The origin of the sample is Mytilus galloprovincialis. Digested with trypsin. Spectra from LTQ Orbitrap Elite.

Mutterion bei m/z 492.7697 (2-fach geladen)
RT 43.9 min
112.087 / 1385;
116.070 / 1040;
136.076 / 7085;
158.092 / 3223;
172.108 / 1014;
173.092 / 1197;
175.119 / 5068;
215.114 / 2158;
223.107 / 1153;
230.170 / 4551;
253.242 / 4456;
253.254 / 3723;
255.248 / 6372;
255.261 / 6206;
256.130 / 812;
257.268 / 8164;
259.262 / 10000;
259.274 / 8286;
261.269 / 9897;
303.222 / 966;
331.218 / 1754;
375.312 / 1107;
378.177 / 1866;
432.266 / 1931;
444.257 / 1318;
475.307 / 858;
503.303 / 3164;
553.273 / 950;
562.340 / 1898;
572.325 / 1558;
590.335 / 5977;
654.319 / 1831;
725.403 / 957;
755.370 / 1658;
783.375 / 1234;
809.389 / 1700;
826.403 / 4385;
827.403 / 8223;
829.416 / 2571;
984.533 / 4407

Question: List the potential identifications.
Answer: (tmt)-TTASYGR
Confidence in the match: 99%

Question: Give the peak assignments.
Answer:
| m/z | ion |
|---|---|
| 175.119 | y1 |
| 553.273 | y5 |
| 654.319 | y6 |
| 331.218 | b1 |
| 432.266 | b2 |
| 503.303 | b3 |
| 590.335 | b4 |
| 158.092 | y1-NH3 |
| 215.114 | y2-NH3 |
| 378.177 | y3-NH3 |
| 572.325 | b4-H2O |
| 303.222 | a1 |
| 475.307 | a3 |
| 562.340 | a4 |
| 984.533 | p |
| 112.087 | imm R-NH3 |
| 136.076 | imm Y |
| 230.170 | tag ion |

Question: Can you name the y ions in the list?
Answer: y1, y5 and y6.

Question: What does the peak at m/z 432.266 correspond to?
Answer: m/z 432.266 is due to b2, that is, the first 2 residues (TT), charge 1+.